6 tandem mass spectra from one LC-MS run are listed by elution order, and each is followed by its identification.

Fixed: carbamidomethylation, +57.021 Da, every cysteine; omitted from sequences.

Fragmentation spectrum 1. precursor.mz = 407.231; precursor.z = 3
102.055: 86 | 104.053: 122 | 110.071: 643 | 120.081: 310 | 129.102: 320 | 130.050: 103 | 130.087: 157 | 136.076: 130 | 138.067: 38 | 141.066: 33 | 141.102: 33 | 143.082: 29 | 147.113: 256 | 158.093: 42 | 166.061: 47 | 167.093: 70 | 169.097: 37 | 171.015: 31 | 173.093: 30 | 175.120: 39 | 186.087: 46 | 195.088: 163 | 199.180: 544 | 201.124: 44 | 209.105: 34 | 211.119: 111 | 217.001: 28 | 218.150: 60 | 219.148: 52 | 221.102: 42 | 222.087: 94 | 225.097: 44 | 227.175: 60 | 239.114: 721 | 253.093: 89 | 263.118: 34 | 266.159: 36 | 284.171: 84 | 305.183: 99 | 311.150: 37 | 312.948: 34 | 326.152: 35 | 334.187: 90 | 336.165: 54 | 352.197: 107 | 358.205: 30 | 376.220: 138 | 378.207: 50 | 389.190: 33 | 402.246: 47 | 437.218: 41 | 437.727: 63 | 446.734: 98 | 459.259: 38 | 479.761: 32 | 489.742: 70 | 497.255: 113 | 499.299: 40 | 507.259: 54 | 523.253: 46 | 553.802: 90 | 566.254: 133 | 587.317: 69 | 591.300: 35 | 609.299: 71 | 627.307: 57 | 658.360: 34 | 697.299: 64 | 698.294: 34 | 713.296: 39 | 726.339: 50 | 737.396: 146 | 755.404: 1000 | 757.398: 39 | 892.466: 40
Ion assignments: y1 +K (147.113), y2 +H (284.171), y5 +TTT (587.317), y6 +A (658.360), y7 +P (755.404), y7++ (378.207), y8 +H (892.466), y8++ (446.734), y9++ +T (497.255), y10++ +I (553.802), b2 +LI (227.175), y1-H2O (129.102), y1-NH3 (130.087), y2-H2O (266.159), y7-H2O (737.396), y8-H2O++ (437.727), a2 (199.180), int. PA-CO (141.102), int. PA (169.097), int. AT (173.093), int. TH-CO (211.119), int. TH-H2O (221.102), int. TH (239.114), int. ITH-H2O (334.187), int. THP (336.165), int. ITH (352.197), int. PATTTH (609.299), imm. H (110.071)
Likeliest peptide: LITHPATTTHK
Est. probability: 99%
Other contenders: none close
Modifications: none; Monoisotopic mass: 1218.6721 Da; Bonds covered: 8 of 10; Precursor neutral mass: 1218.671 Da

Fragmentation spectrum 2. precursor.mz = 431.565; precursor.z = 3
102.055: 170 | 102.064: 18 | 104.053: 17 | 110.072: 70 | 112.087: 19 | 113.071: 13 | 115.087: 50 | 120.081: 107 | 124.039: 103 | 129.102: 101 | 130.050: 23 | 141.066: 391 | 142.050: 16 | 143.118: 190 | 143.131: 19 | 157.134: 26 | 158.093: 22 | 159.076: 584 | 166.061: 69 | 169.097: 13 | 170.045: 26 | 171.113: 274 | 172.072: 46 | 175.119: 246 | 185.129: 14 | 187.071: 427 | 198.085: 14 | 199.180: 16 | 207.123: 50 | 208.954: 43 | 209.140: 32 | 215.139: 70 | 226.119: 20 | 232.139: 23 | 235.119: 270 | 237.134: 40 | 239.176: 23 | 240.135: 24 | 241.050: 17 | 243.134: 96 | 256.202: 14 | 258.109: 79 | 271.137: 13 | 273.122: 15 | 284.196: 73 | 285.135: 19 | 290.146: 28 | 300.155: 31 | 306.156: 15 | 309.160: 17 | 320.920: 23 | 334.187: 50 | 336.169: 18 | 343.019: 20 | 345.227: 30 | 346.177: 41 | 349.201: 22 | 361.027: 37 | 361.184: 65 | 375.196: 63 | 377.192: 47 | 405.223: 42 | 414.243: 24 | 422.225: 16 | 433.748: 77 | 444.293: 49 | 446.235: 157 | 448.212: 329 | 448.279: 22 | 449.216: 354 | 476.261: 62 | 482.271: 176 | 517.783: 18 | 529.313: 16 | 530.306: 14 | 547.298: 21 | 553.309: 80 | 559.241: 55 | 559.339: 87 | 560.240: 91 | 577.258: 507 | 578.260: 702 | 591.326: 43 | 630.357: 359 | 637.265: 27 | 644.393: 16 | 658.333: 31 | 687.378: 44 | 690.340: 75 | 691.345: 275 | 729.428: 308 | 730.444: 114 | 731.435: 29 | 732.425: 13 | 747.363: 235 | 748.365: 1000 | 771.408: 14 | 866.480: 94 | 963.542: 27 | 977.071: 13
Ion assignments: y1 +R (175.119), y3 +AE (375.196), y4 +A (446.235), y6 +AI (630.357), y7 +V (729.428), y8 +H (866.480), y8++ (433.748), y9 +P (963.542), y9++ (482.271), y10++ +A (517.783), y11++ +A (553.309), b2 +GE (187.071), b3 +A (258.109), y1-NH3 (158.093), b6-H2O++ (273.122), a2 (159.076), int. AAP (240.135), int. VAI (284.196), int. APH (306.156), int. PHV (334.187), int. AAPH (377.192), int. APHV (405.223), imm. E (102.055), imm. H (110.072), imm. R-NH3 (112.087)
Likeliest peptide: GEAAPHVAIAAER isolated at M+1
Est. probability: 99%
Other contenders: none close
Modifications: none; Monoisotopic mass: 1290.6680 Da; Bonds covered: 9 of 12; Protein: histidine kinase (RL0679, Q1MLI0); Precursor neutral mass: 1291.673 Da (M+1 peak)

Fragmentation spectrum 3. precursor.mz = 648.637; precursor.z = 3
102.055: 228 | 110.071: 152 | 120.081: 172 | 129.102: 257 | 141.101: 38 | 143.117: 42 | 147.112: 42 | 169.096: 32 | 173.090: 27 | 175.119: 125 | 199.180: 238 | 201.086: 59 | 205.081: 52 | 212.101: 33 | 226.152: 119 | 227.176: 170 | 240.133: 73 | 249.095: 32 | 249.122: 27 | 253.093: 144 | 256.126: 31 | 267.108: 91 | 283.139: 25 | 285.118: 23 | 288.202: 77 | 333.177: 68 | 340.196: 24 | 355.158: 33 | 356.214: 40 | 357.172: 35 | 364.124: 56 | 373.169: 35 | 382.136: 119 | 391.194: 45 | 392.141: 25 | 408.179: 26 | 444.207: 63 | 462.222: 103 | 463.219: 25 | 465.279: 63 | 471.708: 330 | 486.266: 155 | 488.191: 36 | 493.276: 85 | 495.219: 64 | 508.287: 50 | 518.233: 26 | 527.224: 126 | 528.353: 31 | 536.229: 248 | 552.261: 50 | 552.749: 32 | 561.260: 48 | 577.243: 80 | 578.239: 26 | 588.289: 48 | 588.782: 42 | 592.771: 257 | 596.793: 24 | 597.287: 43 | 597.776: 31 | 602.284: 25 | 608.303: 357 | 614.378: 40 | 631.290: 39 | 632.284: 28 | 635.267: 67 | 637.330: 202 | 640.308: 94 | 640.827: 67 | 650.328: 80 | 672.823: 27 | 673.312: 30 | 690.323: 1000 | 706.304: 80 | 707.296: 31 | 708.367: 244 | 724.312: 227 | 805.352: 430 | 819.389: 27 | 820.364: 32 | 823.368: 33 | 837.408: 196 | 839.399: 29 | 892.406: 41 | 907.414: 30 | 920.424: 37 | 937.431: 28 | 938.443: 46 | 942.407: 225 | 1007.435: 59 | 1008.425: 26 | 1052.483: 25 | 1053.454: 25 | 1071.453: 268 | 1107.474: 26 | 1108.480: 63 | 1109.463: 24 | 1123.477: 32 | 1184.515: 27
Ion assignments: y2 +DA (205.081), y3 +K (333.177), y4 +E (462.222), y5 +D (577.243), y6 +F (724.312), y7 +V (823.368), y8 +S(-h2o) (892.406), y10 +TN (1107.474), b3 +GGP (212.101), b4 +K (340.196), b6 +PA (508.287), b7 +E (637.330), b8 +A (708.367), b9 +E (837.408), b10 +T (938.443), b11 +N (1052.483), b12++ +S(-h2o) (561.260), y4-H2O (444.207), y6-H2O (706.304), y6-NH3 (707.296), y9-NH3++ (495.219), b9-H2O (819.389), b11-NH3++ (518.233), b12-H2O++ (552.261), b12-NH3++ (552.749), b13-NH3++ (602.284), int. TNS(-h2o)-H2O (267.108), int. NS(-h2o)V (283.139), int. TNS(-h2o) (285.118), int. DEK-H2O (355.158), int. DEK (373.169), int. FDE (392.141), imm. E (102.055), imm. F (120.081)
Likeliest peptide: GGPKPAEAETNS(-h2o)VFDEKDA
Est. probability: 85%
Other contenders: GGPKPAEAET(-h2o)NSVFDEKDA, 5%
Modifications: dehydration on S12; Monoisotopic mass: 1942.8908 Da; Bonds covered: 14 of 18; Precursor neutral mass: 1942.889 Da

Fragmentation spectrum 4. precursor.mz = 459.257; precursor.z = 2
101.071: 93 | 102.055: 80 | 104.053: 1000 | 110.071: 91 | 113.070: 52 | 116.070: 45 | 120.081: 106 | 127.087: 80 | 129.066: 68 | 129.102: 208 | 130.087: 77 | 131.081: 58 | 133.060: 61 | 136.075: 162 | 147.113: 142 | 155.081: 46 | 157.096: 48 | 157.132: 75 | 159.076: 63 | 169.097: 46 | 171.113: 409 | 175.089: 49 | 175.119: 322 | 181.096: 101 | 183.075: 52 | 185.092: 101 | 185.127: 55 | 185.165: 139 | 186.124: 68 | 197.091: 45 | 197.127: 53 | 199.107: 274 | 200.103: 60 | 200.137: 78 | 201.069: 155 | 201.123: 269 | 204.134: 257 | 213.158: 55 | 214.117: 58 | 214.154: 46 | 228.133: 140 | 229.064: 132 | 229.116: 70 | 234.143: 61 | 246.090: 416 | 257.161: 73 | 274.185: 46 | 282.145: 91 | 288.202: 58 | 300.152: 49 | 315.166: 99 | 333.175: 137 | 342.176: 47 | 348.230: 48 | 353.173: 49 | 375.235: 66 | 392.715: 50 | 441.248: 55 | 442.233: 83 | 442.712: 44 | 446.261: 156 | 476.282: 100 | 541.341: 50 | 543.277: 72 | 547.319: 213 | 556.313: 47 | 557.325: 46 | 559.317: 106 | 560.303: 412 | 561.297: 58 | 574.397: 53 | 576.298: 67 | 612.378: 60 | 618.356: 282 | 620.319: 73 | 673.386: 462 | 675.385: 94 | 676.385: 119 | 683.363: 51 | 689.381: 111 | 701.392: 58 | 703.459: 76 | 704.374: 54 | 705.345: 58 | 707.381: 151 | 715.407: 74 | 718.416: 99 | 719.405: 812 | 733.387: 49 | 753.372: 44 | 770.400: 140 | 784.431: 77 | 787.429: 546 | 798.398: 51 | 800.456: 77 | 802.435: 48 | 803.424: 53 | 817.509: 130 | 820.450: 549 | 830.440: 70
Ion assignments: y1 +R (175.119), y2 +V (274.185), y3 +T (375.235), y4 +T (476.282), y5 +A (547.319), y6 +A (618.356), y7 +T (719.405), y8 +T (820.450), b2 +PT (199.107), b3 +T (300.152), b5 +AA (442.233), b6 +T (543.277), y2-NH3 (257.161), y7-H2O (701.392), y8-H2O (802.435), y8-NH3 (803.424), b2-H2O (181.096), b3-H2O (282.145), a2 (171.113)
Likeliest peptide: PTTAATTVR
Est. probability: 99%
Other contenders: none close
Modifications: none; Monoisotopic mass: 916.4978 Da; Bonds covered: 8 of 8; Precursor neutral mass: 916.499 Da

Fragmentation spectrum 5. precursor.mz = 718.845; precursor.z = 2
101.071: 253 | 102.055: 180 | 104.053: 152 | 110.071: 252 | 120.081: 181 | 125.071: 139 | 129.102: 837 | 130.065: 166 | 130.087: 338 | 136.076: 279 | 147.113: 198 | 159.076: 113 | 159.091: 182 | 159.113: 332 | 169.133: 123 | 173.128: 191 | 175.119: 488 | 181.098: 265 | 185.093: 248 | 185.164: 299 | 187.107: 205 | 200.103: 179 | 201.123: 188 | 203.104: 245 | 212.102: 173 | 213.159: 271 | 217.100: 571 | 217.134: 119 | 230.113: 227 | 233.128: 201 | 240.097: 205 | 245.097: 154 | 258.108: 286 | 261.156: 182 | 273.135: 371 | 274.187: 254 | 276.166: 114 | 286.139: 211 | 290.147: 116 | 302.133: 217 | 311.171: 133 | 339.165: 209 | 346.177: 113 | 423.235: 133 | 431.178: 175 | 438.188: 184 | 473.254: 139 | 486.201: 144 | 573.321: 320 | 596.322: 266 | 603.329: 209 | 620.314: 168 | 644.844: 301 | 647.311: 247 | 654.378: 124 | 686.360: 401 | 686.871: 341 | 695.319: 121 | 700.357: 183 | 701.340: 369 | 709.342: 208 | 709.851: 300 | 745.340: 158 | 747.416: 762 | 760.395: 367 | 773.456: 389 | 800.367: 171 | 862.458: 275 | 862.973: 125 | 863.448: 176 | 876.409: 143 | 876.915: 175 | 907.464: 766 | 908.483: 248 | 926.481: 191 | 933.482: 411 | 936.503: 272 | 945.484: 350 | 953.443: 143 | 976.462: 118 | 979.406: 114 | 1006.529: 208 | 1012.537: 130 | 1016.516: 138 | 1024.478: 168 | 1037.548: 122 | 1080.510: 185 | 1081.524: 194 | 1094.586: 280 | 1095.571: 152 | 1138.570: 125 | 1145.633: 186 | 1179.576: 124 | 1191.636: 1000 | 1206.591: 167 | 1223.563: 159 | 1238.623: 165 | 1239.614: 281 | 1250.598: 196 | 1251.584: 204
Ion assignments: y1 +R (175.119), y2 +T (276.166), y3 +F (423.235), y6 +PNL (747.416), y8 +AD (933.482), y9 +M(ox) (1080.510), y10 +V (1179.576), b2 +EQ (258.108), y9-CH4SO (1016.516), b2-H2O (240.097), b3-H2O (339.165), b4-H2O (486.201), a1 (102.055), a2 (230.113), precursor-H2O++ (709.851), imm. Q (101.071), imm. M (104.053), imm. F (120.081)
Likeliest peptide: EQVM(ox)ADPNLFTR
Est. probability: 99%
Other contenders: none close
Modifications: oxidation on M4; Monoisotopic mass: 1435.6766 Da; Bonds covered: 7 of 11; Precursor neutral mass: 1435.675 Da

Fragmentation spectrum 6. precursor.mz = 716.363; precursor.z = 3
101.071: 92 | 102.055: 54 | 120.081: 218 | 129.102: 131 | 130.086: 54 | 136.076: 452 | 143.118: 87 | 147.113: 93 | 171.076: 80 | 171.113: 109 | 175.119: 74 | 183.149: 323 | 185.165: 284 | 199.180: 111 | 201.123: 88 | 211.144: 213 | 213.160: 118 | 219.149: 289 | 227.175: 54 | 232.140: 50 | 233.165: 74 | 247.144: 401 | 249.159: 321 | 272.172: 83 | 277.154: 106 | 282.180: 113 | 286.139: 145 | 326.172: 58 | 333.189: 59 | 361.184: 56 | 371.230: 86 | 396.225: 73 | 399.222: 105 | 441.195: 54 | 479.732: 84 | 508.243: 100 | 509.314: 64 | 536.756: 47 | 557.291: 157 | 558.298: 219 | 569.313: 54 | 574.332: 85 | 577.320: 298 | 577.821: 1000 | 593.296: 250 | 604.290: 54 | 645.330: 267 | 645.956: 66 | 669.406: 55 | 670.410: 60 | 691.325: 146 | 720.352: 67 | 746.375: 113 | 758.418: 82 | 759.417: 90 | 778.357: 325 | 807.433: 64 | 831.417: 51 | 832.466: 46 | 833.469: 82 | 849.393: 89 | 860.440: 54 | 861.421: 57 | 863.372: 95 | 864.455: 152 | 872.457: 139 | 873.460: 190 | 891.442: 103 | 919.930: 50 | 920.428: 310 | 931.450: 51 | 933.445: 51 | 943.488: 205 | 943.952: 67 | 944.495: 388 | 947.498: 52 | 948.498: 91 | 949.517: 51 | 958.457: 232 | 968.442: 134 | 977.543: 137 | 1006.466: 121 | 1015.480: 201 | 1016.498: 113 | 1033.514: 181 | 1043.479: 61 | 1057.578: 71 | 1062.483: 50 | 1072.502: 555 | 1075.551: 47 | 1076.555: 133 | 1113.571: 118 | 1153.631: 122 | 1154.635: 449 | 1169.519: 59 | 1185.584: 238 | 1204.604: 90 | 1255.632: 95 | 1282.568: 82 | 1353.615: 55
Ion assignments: y1 +K (147.113), y5 (604.290), y6 +S (691.325), y7 +S (778.357), y8 +L (891.442), y9 +D (1006.466), b2 +VL (213.160), b8 (807.433), b9 +G (864.455), b10 +L (977.543), b12 +YD (1255.632), y1-H2O (129.102), y1-NH3 (130.086), y14-H2O++ (746.375), y18-H2O++ (958.457), y19-NH3++ (1015.480), a2 (185.165), imm. Q (101.071), imm. E (102.055), imm. Y (136.076)
Likeliest peptide: VLDTHAGIGLYDLSSEEAQK isolated at M+1
Est. probability: 99%
Other contenders: none close
Modifications: none; Monoisotopic mass: 2145.0590 Da; Bonds covered: 10 of 19; Precursor neutral mass: 2146.067 Da (M+1 peak)

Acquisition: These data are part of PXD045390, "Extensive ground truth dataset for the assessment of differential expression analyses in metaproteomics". A ground-truth metaproteomics dataset built to benchmark statistical methods for differential protein abundance. Six microbes were grown in biological quadruplicate under one or two conditions (temperature, light, medium, or closely related strains) and their peptides were mixed at defined ratios into three background matrices (mouse feces, sterile corn root, gnotobiotic mouse feces), giving 13 mixes of different complexity in quadruplicate; pure cultures were also measured. The protease here was trypsin. The mass spectrometer used was Orbitrap Exploris 480, with HCD as the fragmentation method.